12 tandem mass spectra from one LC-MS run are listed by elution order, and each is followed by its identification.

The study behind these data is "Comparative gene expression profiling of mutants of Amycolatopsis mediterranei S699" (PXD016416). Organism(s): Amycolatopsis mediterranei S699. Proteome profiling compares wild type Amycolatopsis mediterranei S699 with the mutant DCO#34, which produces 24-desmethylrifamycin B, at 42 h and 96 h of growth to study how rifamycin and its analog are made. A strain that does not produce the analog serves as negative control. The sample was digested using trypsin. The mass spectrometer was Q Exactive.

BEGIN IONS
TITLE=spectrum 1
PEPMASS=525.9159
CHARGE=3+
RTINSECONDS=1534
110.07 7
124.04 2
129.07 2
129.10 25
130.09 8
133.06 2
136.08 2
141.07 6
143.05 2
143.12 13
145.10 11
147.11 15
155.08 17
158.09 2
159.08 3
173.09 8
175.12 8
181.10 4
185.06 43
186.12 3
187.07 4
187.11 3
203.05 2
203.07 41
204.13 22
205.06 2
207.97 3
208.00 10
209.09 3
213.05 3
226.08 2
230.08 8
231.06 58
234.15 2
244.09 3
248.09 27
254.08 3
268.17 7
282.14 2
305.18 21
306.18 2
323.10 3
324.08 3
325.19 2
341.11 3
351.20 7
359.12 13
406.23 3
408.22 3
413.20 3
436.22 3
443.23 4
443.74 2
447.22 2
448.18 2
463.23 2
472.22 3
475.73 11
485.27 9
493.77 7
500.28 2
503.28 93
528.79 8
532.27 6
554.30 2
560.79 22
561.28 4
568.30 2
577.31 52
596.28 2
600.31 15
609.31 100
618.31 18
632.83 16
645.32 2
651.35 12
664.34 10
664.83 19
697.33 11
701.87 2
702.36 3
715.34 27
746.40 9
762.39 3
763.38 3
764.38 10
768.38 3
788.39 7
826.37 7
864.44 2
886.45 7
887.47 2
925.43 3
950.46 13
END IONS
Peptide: DDQPGLGM(+15.99)KDPTTGK
Estimated confidence: almost certain, 99%
Close rivals: -
Fragment ions:
* 129.10 = y1-H2O
* 130.09 = y1-NH3
* 141.07 = int. TG-H2O
* 147.11 = y1
* 155.08 = int. PG
* 159.08 = int. TG
* 186.12 = y2-H2O
* 187.11 = y2-NH3
* 203.07 = a2
* 204.13 = y2
* 205.06 = int. GM(+15.99)
* 213.05 = b2-H2O
* 231.06 = b2
* 244.09 = int. DQ
* 268.17 = int. PGL
* 305.18 = y3
* 325.19 = int. PGLG
* 341.11 = b3-H2O
* 359.12 = b3
* 406.23 = y4
* 443.74 = y9-CH4SO^2
* 447.22 = y8^2
* 448.18 = int. GM(+15.99)KD
* 472.22 = int. PGLGM(+15.99)
* 475.73 = y9^2
* 485.27 = y5-H2O
* 500.28 = y10-CH4SO^2
* 503.28 = y5
* 528.79 = y11-CH4SO^2
* 532.27 = y10^2
* 560.79 = y11^2
* 577.31 = y12-CH4SO^2
* 609.31 = y12^2
* 618.31 = y6
* 664.34 = y13-H2O^2
* 664.83 = y13-NH3^2
* 746.40 = y7
* 886.45 = y9-CH4SO
* 950.46 = y9

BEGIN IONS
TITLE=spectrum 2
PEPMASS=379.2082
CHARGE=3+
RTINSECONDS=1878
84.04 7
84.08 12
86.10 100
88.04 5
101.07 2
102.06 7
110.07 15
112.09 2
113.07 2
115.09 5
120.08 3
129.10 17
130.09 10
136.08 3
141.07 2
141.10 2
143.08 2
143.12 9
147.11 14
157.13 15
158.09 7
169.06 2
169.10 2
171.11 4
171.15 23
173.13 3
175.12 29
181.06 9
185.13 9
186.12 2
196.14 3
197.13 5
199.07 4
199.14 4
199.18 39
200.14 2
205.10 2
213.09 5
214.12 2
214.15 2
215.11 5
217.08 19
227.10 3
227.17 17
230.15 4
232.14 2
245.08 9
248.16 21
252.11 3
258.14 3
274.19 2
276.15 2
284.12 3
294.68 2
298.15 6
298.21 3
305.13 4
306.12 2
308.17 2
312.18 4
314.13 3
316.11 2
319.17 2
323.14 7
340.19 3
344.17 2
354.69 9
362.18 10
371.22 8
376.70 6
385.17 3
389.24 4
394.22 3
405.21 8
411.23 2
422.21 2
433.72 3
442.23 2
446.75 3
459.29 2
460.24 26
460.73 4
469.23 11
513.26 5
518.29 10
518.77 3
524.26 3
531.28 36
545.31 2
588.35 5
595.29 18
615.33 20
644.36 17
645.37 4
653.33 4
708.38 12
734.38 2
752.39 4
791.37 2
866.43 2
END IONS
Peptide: VVANHPELEK
Estimated confidence: almost certain, 99%
Close rivals: -
Fragment ions:
* 84.04 = imm. E-H2O
* 84.08 = imm. K-NH3
* 86.10 = imm. L/I
* 102.06 = imm. E
* 110.07 = imm. H
* 129.10 = y1-H2O
* 130.09 = y1-NH3
* 147.11 = y1
* 171.15 = a2
* 199.14 = b2
* 258.14 = y2-H2O
* 276.15 = y2
* 308.17 = y5^2
* 323.14 = int. ANH
* 340.19 = int. PEL
* 376.70 = y6^2
* 389.24 = y3
* 422.21 = b8-NH3^2
* 433.72 = y7^2
* 460.24 = y8-H2O^2
* 460.73 = y8-NH3^2
* 469.23 = y8^2
* 518.77 = y9^2
* 615.33 = y5
* 734.38 = y6-H2O
* 752.39 = y6
* 866.43 = y7

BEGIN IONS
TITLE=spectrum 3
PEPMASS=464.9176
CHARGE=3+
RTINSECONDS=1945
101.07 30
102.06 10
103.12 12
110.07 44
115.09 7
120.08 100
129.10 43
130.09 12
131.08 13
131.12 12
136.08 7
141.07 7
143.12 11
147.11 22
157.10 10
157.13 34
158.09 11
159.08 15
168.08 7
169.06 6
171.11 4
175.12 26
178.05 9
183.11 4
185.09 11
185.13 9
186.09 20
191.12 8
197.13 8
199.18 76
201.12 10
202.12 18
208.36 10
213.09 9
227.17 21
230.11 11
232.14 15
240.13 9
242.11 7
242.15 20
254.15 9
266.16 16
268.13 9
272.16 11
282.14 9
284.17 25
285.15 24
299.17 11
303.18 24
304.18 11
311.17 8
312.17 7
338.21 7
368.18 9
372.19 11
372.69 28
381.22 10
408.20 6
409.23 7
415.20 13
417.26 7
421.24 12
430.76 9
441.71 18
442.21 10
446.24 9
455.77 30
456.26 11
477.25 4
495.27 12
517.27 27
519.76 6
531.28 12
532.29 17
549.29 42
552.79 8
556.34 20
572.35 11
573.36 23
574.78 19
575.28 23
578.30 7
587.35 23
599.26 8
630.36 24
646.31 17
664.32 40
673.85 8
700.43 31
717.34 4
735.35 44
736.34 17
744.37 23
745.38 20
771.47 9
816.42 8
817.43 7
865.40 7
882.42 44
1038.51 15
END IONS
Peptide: ILQGVFADGAHHK
Estimated confidence: almost certain, 99%
Close rivals: -
Fragment ions:
* 101.07 = imm. Q
* 110.07 = imm. H
* 120.08 = imm. F
* 129.10 = y1-H2O
* 130.09 = y1-NH3
* 147.11 = y1
* 199.18 = a2
* 227.17 = b2
* 266.16 = y2-H2O
* 284.17 = y2
* 285.15 = int. QGV
* 299.17 = int. LQG
* 338.21 = b3-NH3
* 368.18 = y7^2
* 441.71 = y8^2
* 519.76 = y10^2
* 549.29 = y5
* 574.78 = y11-H2O^2
* 575.28 = y11-NH3^2
* 664.32 = y6
* 717.34 = y7-H2O
* 735.35 = y7
* 865.40 = y8-NH3
* 882.42 = y8
* 1038.51 = y10

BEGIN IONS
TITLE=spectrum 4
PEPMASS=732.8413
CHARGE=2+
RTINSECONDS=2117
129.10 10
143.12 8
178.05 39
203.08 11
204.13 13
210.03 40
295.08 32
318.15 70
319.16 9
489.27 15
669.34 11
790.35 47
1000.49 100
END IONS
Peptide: GIM(+15.99)M(+15.99)PIGEDIGDGK
Estimated confidence: highly likely, 90%
Close rivals: -
Fragment ions:
* 129.10 = y1-H2O
* 143.12 = a2
* 204.13 = y2
* 295.08 = int. M(+15.99)M(+15.99)
* 318.15 = b3
* 319.16 = y3
* 489.27 = y5
* 790.35 = y8
* 1000.49 = y10

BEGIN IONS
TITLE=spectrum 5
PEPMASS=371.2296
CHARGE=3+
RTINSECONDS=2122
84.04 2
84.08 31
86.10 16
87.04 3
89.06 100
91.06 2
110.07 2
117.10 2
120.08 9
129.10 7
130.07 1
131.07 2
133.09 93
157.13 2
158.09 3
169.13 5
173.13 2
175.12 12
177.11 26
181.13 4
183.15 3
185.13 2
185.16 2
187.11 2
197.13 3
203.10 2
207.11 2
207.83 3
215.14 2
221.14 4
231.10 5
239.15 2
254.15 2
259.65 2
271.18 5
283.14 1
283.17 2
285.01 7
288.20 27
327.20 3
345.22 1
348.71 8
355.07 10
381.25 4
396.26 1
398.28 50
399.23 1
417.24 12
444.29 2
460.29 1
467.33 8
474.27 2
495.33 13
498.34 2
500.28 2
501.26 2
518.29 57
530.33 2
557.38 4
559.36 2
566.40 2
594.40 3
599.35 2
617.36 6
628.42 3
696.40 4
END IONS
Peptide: KLGVPVTELR
Estimated confidence: highly likely, 90%
Close rivals: -
Fragment ions:
* 84.04 = imm. E-H2O
* 84.08 = imm. K-NH3
* 86.10 = imm. L/I
* 158.09 = y1-NH3
* 175.12 = y1
* 254.15 = int. GVP
* 259.65 = y4^2
* 271.18 = y2-NH3
* 288.20 = y2
* 348.71 = y6-H2O^2
* 381.25 = b4-NH3
* 398.28 = b4
* 399.23 = y3-H2O
* 417.24 = y3
* 467.33 = a5
* 495.33 = b5
* 500.28 = y4-H2O
* 501.26 = y4-NH3
* 518.29 = y4
* 566.40 = a6
* 594.40 = b6
* 599.35 = y5-H2O
* 617.36 = y5
* 696.40 = y6-H2O

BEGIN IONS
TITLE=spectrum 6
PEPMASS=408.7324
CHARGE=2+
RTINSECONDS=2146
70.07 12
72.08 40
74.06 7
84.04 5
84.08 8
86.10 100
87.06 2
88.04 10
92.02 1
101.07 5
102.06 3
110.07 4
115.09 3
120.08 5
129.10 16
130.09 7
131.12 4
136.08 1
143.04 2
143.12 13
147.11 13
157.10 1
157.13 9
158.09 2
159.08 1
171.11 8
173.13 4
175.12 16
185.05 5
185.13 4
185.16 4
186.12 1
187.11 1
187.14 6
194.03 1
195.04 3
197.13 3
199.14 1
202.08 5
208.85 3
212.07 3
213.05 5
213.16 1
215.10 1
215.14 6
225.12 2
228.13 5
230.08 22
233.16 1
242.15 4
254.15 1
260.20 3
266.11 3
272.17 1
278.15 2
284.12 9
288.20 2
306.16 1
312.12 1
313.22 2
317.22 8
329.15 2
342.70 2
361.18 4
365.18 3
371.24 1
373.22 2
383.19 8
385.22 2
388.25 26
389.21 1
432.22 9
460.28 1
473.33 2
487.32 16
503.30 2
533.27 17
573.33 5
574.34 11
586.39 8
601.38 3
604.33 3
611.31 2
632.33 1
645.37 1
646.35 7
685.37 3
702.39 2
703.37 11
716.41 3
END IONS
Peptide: LGLTAADR
Estimated confidence: almost certain, 99%
Close rivals: -
Fragment ions:
* 74.06 = imm. T
* 86.10 = imm. L/I
* 88.04 = imm. D
* 143.12 = a2
* 158.09 = y1-NH3
* 171.11 = b2
* 175.12 = y1
* 361.18 = y3
* 432.22 = y4
* 533.27 = y5
* 646.35 = y6
* 685.37 = y7-H2O
* 703.37 = y7
Likely interfering peptide: DNVVAGLK, 2+, precursor 408.24. Ions: y1 147.11, b2 230.08, y2 260.20, y3 317.22, b3 329.15, y4 388.25, y5 487.32, y6 586.39

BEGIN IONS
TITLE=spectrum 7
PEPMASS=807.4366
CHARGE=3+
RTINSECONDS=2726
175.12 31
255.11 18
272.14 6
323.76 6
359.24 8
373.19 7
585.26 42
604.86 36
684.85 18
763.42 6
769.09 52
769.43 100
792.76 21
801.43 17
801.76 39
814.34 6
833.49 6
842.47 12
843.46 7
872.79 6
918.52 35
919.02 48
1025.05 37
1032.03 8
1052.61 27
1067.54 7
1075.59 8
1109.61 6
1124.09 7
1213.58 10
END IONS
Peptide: DRTPDATAGVLDRPIPGISEAIR
Estimated confidence: highly likely, 90%
Close rivals: -
Fragment ions:
* 175.12 = y1
* 255.11 = b2-NH3
* 272.14 = b2
* 359.24 = y3
* 373.19 = b3
* 585.26 = b5
* 604.86 = y11^2
* 684.85 = b13^2
* 769.09 = y22^3
* 769.43 = y22^3 isotope
* 801.43 = prec-H2O^3
* 801.76 = prec-NH3^3
* 842.47 = y8
* 918.52 = y18^2
* 919.02 = y18^2 isotope
* 1052.61 = y10

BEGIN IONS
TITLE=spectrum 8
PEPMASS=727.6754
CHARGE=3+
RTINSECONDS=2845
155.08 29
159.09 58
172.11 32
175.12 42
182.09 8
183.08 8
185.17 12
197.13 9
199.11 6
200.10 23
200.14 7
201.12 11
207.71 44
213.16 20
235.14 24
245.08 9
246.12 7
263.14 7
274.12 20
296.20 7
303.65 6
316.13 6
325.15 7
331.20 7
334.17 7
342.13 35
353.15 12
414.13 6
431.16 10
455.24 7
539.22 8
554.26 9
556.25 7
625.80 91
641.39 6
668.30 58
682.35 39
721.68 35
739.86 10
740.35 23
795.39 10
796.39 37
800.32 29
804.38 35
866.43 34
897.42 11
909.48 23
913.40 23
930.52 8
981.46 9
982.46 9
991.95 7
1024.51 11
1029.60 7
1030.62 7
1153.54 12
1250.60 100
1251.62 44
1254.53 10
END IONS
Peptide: QATSWEDLPEDIKNTYDR
Estimated confidence: almost certain, 99%
Close rivals: -
Fragment ions:
* 159.09 = imm. W
* 172.11 = a2
* 175.12 = y1
* 182.09 = b2-H2O
* 183.08 = b2-NH3
* 200.10 = b2
* 245.08 = int. ED
* 246.12 = int. SW-CO
* 274.12 = int. SW
* 316.13 = int. WE
* 342.13 = int. PED
* 431.16 = int. WED
* 455.24 = y7^2
* 554.26 = y4
* 556.25 = b5-H2O
* 625.80 = y10^2
* 668.30 = y5
* 682.35 = y11^2
* 721.68 = prec-H2O^3
* 739.86 = y12^2
* 795.39 = y13-H2O^2
* 796.39 = y6
* 800.32 = b7-H2O
* 804.38 = y13^2
* 897.42 = y14^2
* 909.48 = y7
* 913.40 = b8-H2O
* 982.46 = y16-H2O^2
* 1024.51 = y8
* 1153.54 = y9
* 1250.60 = y10
* 1254.53 = b11-H2O

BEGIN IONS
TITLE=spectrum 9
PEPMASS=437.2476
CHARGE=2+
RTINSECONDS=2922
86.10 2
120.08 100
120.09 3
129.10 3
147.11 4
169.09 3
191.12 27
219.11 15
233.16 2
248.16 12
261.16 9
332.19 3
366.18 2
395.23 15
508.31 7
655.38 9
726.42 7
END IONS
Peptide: FAFLFTK
Estimated confidence: almost certain, 99%
Close rivals: -
Fragment ions:
* 86.10 = imm. L/I
* 120.08 = imm. F
* 129.10 = y1-H2O
* 147.11 = y1
* 191.12 = a2
* 219.11 = b2
* 233.16 = int. FL-CO
* 248.16 = y2
* 261.16 = int. FL
* 366.18 = b3
* 395.23 = y3
* 508.31 = y4
* 655.38 = y5
* 726.42 = y6

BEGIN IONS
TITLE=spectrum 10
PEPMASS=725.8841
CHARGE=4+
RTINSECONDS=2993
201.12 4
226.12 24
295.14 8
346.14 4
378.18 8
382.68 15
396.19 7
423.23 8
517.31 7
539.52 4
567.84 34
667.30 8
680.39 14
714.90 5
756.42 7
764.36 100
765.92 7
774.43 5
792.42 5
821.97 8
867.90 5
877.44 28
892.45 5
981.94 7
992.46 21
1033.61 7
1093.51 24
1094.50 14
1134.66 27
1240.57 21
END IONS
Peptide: KALLAHASQITPQSTLFTDLPEDTFR
Estimated confidence: highly likely, 90%
Close rivals: -
Fragment ions:
* 226.12 = int. PQ
* 382.68 = y6^2
* 423.23 = y3
* 517.31 = b10^2
* 567.84 = b11^2
* 667.30 = y5
* 680.39 = b13^2
* 714.90 = b14-H2O^2
* 764.36 = y6
* 765.92 = b15-NH3^2
* 774.43 = b15^2
* 821.97 = b16-H2O^2
* 877.44 = y7
* 992.46 = y8
* 1033.61 = b10
* 1093.51 = y9
* 1134.66 = b11
* 1240.57 = y10

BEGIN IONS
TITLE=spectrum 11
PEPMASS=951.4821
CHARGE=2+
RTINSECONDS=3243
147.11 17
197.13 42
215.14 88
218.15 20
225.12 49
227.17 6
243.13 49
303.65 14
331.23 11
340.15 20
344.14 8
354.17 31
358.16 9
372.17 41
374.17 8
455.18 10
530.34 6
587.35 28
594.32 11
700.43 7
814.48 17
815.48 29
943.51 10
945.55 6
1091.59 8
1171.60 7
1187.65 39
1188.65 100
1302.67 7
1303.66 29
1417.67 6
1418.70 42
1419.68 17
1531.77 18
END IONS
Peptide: EIELDDPFENLGAQLAK
Estimated confidence: almost certain, 99%
Close rivals: -
Fragment ions:
* 147.11 = y1
* 215.14 = a2
* 218.15 = y2
* 225.12 = b2-H2O
* 243.13 = b2
* 331.23 = y3
* 340.15 = int. ELD-H2O
* 344.14 = int. LDD
* 354.17 = b3-H2O
* 358.16 = int. ELD
* 372.17 = b3
* 374.17 = int. PFE
* 530.34 = y5
* 587.35 = y6
* 594.32 = y11^2
* 700.43 = y7
* 814.48 = y8
* 943.51 = y9
* 1187.65 = y11
* 1302.67 = y12
* 1417.67 = y13

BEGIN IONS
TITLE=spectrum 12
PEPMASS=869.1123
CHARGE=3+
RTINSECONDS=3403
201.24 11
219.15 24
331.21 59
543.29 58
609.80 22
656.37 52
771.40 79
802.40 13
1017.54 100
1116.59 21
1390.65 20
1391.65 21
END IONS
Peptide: VGITEYAQDQLGDVVFVDLPDVGR
Estimated confidence: highly likely, 90%
Close rivals: -
Fragment ions:
* 331.21 = y3
* 543.29 = y5
* 656.37 = y6
* 771.40 = y7
* 1017.54 = y9
* 1116.59 = y10
* 1390.65 = b13
* 1391.65 = b13 isotope